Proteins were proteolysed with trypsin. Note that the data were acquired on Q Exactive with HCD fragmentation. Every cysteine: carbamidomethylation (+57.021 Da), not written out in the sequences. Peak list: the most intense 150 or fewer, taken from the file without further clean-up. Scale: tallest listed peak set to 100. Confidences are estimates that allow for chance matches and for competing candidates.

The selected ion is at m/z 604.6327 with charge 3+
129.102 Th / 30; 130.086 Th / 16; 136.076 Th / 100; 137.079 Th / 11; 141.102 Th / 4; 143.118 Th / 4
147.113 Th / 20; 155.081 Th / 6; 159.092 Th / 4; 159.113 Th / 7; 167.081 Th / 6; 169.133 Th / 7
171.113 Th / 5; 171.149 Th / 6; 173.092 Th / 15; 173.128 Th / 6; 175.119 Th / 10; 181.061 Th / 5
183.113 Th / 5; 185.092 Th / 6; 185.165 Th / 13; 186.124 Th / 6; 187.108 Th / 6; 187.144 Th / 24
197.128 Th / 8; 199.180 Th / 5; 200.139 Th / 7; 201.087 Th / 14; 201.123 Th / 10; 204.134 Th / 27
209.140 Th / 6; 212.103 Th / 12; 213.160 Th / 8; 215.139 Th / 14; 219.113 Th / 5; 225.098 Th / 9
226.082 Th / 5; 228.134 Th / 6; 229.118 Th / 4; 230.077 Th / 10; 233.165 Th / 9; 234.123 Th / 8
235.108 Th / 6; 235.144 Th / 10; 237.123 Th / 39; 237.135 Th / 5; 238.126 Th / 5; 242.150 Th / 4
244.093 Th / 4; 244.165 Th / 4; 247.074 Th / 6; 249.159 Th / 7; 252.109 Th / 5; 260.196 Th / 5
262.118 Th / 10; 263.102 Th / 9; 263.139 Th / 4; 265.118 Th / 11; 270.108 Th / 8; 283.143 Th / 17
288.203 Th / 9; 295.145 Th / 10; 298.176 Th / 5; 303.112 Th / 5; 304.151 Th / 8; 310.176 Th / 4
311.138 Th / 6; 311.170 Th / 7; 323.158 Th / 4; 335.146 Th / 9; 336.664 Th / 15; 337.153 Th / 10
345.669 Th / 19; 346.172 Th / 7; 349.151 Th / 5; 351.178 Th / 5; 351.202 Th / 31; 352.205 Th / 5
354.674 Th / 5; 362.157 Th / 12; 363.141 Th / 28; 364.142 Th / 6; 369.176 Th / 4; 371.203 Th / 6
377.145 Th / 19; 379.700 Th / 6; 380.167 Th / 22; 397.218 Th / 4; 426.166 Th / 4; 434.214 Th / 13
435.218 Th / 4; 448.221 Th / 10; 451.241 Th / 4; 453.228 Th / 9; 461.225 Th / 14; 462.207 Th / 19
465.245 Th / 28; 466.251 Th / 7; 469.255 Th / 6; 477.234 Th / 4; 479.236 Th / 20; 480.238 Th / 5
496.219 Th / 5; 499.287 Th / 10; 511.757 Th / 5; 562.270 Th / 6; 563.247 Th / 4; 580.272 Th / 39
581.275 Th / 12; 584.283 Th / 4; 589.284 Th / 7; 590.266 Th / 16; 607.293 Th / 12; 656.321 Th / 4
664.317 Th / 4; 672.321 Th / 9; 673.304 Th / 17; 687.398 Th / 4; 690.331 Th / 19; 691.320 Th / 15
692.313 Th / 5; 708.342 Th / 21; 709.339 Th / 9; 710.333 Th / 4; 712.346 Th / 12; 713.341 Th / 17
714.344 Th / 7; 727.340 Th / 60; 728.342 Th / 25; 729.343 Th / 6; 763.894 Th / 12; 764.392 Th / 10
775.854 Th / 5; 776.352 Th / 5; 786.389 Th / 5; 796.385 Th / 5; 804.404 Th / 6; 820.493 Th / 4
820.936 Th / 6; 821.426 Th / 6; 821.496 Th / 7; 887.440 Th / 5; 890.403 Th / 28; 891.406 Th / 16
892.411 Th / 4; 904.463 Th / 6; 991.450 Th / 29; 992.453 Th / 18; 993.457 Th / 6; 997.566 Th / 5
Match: QNHVQTLTYFDNFGK (secure, 99%)
PTMs: none
Calculated mass: 1810.8638 Da
Precursor error: +6.8 ppm
Share of listed intensity explained: 67%
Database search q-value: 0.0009
Measured neutral mass: 1810.876 Da
Fragment annotation: 136.08: imm. Y, 727.34: y6, 580.27: y5, 237.12: int TY-28, 351.20: y3, 129.10: y1-18, 991.45: y8, 890.40: y7, 465.25: y4, 363.14: b3-17, 204.13: y2, 728.34: y6 iso1, 187.14: int TL-28, 380.17: b3, 708.34: b6, 479.24: b4, 147.11: y1, 462.21: b4-17, 690.33: b6-18, 345.67: b6-18^2, 377.15: int FDN, 992.45: y8 iso1, 283.14: int YF-28, 130.09: y1-17, 590.27: b5-17, 891.41: y7 iso1, 691.32: b6-17, 461.23: b4-18, 215.14: int TL, 607.29: b5, 362.16: b3-18, 581.28: y5 iso1, 265.12: int TY, 137.08: imm. Y iso1, 230.08: int DN, 448.22: y4-17, 262.12: int NF, 295.15: b5-18^2, 709.34: b6 iso1, 225.10: b2-18, 453.23: b8-17^2, 263.10: int FD, 197.13: int TL-18, 304.15: b5^2, 234.12: int NF-28, 200.14: int VQ-28, 346.17: b6-18^2 iso1, 466.25: y4 iso1, 589.28: b5-18, 904.46: b8-18, 228.13: int VQ, 729.34: y6 iso2, 364.14: b3-17 iso1, 235.11: int FD-28, 186.12: y2-18, 821.43: b7, 187.11: y2-17, 804.40: b7-17, 311.14: int YF, 209.14: int HV-28, 993.46: y8 iso2, 237.14: int HV, 351.18: int NHV, 226.08: b2-17, 354.67: b6^2, 238.13: int TY-28 iso1, 352.21: y3 iso1, 480.24: b4 iso1, 252.11: int NH, 563.25: y5-17, 426.17: int YFD, 892.41: y7 iso2, 451.24: a4